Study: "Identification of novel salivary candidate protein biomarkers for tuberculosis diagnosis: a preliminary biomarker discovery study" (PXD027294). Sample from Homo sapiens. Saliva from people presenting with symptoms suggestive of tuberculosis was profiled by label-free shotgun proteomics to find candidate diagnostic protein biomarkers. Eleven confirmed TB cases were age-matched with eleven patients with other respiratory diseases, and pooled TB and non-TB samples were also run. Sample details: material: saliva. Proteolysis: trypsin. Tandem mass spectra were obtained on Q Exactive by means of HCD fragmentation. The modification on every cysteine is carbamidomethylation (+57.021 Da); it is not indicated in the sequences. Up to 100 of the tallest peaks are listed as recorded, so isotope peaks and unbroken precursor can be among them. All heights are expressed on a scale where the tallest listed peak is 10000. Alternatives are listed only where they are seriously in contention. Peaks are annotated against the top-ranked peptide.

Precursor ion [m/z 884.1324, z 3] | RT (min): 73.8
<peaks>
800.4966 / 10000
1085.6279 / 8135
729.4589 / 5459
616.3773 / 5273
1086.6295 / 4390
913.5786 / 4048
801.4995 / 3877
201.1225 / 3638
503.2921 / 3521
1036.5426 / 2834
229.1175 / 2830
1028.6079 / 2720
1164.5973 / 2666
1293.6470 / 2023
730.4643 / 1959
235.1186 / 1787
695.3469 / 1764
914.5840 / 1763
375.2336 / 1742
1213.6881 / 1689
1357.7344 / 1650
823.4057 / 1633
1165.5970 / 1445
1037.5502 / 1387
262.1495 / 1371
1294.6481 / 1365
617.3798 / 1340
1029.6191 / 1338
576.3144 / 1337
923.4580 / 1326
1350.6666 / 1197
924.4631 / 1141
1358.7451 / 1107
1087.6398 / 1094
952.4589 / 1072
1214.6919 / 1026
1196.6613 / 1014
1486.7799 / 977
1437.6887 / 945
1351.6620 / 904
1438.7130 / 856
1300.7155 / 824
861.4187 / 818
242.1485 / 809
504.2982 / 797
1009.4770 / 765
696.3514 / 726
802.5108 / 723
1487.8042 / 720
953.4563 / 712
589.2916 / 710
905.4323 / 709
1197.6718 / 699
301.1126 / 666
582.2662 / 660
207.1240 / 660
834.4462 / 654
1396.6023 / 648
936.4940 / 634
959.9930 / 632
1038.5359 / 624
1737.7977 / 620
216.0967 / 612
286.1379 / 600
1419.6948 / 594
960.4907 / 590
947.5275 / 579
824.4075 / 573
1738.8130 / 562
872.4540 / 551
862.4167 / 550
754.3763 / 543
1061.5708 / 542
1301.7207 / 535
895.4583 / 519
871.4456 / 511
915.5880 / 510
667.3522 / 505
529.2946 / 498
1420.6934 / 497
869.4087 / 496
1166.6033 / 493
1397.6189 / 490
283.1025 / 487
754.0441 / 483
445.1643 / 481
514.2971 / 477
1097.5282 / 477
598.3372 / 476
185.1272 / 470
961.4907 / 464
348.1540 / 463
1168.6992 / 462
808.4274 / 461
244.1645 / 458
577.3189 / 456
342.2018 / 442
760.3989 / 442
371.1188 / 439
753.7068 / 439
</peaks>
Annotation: 262.1495 -> y_2 +SR; 375.2336 -> y_3 +L; 503.2921 -> y_4 +Q; 616.3773 -> y_5 +L; 729.4589 -> y_6 +L; 800.4966 -> y_7 +A; 913.5786 -> y_8 +I; 1028.6079 -> y_9 +D; 1085.6279 -> y_10 +G; 1213.6881 -> y_11 +Q; 1300.7155 -> y_12 +S; 1357.7344 -> y_13 +G; 1486.7799 -> y_14 +E; 229.1175 -> b_2 +DI; 342.2018 -> b_3 +I; 576.3144 -> b_5 +PH; 760.3989 -> b_7 +PS; 923.4580 -> b_8 +Y; 1036.5426 -> b_9 +L; 1164.5973 -> b_10 +Q; 1293.6470 -> b_11 +E; 1350.6666 -> b_12 +G; 1437.6887 -> b_13 +S; 1737.7977 -> b_16 +QGD; 869.4087 -> b_16++; 1196.6613 -> y_11-NH3; 598.3372 -> y_11-H2O++; 1419.6948 -> b_13-H2O; 952.4589 -> b_18-H2O++; 201.1225 -> a_2; 895.4583 -> a_8; 185.1272 -> IA internal; 207.1240 -> PH-CO internal; 216.0967 -> SQ internal; 235.1186 -> PH internal; 242.1485 -> LQ internal; 286.1379 -> GDI internal; 301.1126 -> QGD internal; 348.1540 -> PSY internal; 582.2662 -> PHPSY internal; 589.2916 -> PSYLQ internal; 695.3469 -> PHPSYL internal; 504.2982 -> y_4 isotope; 577.3189 -> b_5 isotope; 617.3798 -> y_5 isotope; 696.3514 -> PHPSYL internal isotope; 730.4643 -> y_6 isotope; 801.4995 -> y_7 isotope; 914.5840 -> y_8 isotope; 915.5880 -> y_8 2nd isotope; 924.4631 -> b_8 isotope; 1029.6191 -> y_9 isotope; 1037.5502 -> b_9 isotope; 1086.6295 -> y_10 isotope; 1087.6398 -> y_10 2nd isotope; 1165.5970 -> b_10 isotope; 1166.6033 -> b_10 2nd isotope; 1197.6718 -> y_11-NH3 isotope; 1214.6919 -> y_11 isotope; 1294.6481 -> b_11 isotope; 1301.7207 -> y_12 isotope; 1351.6620 -> b_12 isotope; 1358.7451 -> y_13 isotope; 1420.6934 -> b_13-H2O isotope; 1738.8130 -> b_16 isotope
Peptide candidates: {"DIIPHPSYLQEGSQGDIALLQLSR": "firm"}
Elemental formula: C117H188N32O38 | Theoretical neutral mass: 2649.3762 Da | Precursor error: -0.3 ppm | Measured neutral mass: 2649.375 Da